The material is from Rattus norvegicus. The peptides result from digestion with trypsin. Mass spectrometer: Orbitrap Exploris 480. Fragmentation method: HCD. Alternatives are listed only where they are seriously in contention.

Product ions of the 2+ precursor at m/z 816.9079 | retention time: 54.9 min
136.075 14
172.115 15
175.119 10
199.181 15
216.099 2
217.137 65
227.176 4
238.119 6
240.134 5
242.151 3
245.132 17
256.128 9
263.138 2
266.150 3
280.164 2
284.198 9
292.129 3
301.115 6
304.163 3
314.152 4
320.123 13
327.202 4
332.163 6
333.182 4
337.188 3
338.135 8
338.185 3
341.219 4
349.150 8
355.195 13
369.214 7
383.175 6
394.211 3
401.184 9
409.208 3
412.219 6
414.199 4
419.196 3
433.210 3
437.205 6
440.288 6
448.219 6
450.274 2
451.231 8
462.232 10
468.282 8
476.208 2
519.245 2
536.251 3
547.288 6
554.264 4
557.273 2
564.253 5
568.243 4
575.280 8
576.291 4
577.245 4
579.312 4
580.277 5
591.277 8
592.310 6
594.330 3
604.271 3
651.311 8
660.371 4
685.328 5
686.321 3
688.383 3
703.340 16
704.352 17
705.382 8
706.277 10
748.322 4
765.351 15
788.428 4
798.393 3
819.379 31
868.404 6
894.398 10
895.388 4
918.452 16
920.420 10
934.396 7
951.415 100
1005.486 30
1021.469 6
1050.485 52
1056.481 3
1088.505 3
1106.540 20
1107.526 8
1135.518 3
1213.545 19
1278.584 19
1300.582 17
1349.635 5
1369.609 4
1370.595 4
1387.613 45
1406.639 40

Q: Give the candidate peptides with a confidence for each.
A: ILGAD[+57.0215]TSVDLEETGR
How sure: 0.90

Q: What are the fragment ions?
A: 175.119 y1+, 199.181 a2+, 227.176 b2+, 242.151 internal-LGA, 284.198 b3+, 301.115 internal-GAD[+57.0215], 333.182 y3+, 401.184 y7-H2O++, 414.199 internal-LGAD[+57.0215], 462.232 y4+, 591.277 y5+, 704.352 y6+, 819.379 y7+, 918.452 y8+, 1005.486 y9+, 1088.505 y10-H2O+, 1106.540 y10+, 1278.584 y11+, 1349.635 y12+, 1406.639 y13+

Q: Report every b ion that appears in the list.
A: b2 and b3.

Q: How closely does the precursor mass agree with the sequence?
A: Compared with the calculated m/z (816.9074), the error amounts to +0.6 ppm.

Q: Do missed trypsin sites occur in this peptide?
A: No, none.

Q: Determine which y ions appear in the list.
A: y1, y3, y4, y5, y6, y7, y8, y9, y10, y11, y12 and y13.